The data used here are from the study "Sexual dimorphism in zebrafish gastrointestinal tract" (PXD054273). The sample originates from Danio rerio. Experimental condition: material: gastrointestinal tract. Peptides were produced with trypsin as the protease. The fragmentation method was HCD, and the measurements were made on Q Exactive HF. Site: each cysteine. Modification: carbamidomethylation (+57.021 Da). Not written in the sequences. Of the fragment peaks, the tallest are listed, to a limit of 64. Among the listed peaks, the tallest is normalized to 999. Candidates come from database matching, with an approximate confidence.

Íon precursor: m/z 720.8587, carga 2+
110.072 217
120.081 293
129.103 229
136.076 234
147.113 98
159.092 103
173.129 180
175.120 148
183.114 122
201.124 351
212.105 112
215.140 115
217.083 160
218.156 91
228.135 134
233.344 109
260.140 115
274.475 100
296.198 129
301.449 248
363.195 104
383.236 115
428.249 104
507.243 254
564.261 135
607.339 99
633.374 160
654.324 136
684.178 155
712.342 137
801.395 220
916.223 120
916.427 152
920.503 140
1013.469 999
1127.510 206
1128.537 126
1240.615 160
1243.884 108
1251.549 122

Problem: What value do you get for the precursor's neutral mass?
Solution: 1439.703 Da, calculated as (m/z − 1.00728) × 2.

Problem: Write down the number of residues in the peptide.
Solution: It has 13 residues.

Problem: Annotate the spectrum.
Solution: 175.120 -> y1 +R, 654.324 -> y6, 801.395 -> y7 +F, 916.427 -> y8 +D, 1013.469 -> y9 +P, 507.243 -> y9(2+), 1127.510 -> y10 +N, 564.261 -> y10(2+), 1240.615 -> y11 +L, 201.124 -> b2 +VT, 428.249 -> b4 +LN, 183.114 -> b2-H2O, 296.198 -> b3-H2O, 173.129 -> a2, 712.342 -> precursor-NH3(2+), 212.105 -> int. NP, 215.140 -> int. TL, 228.135 -> int. LN, 120.081 -> imm F

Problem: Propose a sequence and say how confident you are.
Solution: VTLNPDFSFSSAR
Conf.: near certain

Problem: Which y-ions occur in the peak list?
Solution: y1, y6, y7, y8, y9, y10 and y11.

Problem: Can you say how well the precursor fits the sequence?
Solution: Using the theoretical m/z of 720.8595, one obtains an error of -1.1 ppm.

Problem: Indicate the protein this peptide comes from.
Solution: FinTRIM family, member 82 (ftr82, Q08CC1), residues 322 to 334.

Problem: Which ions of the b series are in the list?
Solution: b2 and b4.